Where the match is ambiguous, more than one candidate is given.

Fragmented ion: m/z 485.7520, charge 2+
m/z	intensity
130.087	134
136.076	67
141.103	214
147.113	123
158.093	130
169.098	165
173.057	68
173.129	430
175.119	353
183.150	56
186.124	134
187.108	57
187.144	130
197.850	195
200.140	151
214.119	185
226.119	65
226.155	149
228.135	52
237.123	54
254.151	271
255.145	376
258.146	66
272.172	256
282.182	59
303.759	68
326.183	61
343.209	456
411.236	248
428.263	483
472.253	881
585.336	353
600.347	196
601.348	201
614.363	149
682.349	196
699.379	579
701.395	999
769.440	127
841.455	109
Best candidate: GDVNIEAPR (almost certain, 99%)
Chemical formula: C40H67N13O15; Precursor error: +1.5 ppm; Matched intensity: 51%; Bond coverage: 7 of 8; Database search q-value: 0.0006; Protein match: AHNAK nucleoprotein (AHNAK, A0A3Q2HJF2); Location: 3490-3498; Neutral mass: 969.489 Da; Stretches of unproven order: G1-D2
Peak assignments: 472.25 [y4+], 699.38 [y6+], 343.21 [y3+], 255.15 [y2-NH3+], 175.12 [y1+], 585.34 [y5+], 272.17 [y2+], 141.10 [internal AP-CO], 682.35 [y6-NH3+], 214.12 [internal VN], 169.10 [internal AP], 200.14 [internal NI-CO], 186.12 [internal VN-CO], 158.09 [y1-NH3+], 173.06 [b2+], 326.18 [y3-NH3+], 228.14 [internal NI]

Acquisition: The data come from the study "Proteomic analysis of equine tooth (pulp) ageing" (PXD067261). Origin (species): Equus caballus. Conditions of this sample: material: dental pulp of cheek tooth; extract: guanidine hydrochloride extract. For digestion, trypsin was used. Measured on Q Exactive HF.